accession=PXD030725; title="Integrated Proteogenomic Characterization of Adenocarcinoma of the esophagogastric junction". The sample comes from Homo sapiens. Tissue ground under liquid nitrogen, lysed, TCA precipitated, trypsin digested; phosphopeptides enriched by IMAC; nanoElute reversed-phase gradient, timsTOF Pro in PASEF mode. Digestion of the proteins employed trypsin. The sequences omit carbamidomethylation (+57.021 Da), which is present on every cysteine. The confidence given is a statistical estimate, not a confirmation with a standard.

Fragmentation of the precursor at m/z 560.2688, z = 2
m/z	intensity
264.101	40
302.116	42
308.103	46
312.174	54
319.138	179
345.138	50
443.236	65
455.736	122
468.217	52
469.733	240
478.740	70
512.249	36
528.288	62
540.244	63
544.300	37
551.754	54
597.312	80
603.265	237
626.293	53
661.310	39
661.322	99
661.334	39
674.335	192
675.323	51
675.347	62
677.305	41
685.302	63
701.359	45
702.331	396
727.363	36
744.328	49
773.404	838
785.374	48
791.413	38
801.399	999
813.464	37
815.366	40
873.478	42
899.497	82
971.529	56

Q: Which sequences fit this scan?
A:
  RGQTCVVHY | 0.99

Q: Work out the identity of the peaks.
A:
  319.138 y(2)
  443.236 b(4)
  469.733 b(8) 2+
  551.754 precursor-NH3 2+
  603.265 b(5)
  674.335 a(6)
  677.305 y(5)
  685.302 b(6)-NH3
  702.331 b(6)
  773.404 a(7)
  801.399 b(7)